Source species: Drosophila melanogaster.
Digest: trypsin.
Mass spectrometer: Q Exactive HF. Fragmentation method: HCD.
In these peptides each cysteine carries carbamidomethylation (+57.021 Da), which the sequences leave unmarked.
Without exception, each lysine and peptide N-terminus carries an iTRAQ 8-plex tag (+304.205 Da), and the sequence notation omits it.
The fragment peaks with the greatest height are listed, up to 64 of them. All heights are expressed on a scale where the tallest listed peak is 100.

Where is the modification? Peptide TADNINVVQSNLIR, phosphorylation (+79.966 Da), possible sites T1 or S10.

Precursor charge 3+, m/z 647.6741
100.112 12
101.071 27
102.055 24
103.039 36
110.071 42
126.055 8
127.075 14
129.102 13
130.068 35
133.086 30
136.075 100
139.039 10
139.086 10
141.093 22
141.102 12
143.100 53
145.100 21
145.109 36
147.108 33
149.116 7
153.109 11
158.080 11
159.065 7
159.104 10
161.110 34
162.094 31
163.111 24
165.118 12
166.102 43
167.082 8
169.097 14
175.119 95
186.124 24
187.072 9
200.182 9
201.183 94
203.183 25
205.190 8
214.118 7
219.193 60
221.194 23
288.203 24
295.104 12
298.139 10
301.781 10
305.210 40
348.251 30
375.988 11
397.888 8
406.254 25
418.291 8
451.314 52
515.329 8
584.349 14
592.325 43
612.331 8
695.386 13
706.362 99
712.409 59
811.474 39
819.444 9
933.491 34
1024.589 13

The modification is assigned to S10: TADNINVVQS(ph)NLIR. The observation of b3 at 592.325, b4 at 706.362 and b6 at 933.491 is consistent with S10 and inconsistent with T1.

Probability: 0.99
Annotated peaks:
101.071  imm Q
175.119  y1
288.203  y2
305.210  whole tag
406.254  b1
515.329  y4
584.349  y5-98
592.325  b3
706.362  b4
712.409  y6-98
811.474  y7-98
819.444  b5
933.491  b6
1024.589  y9-98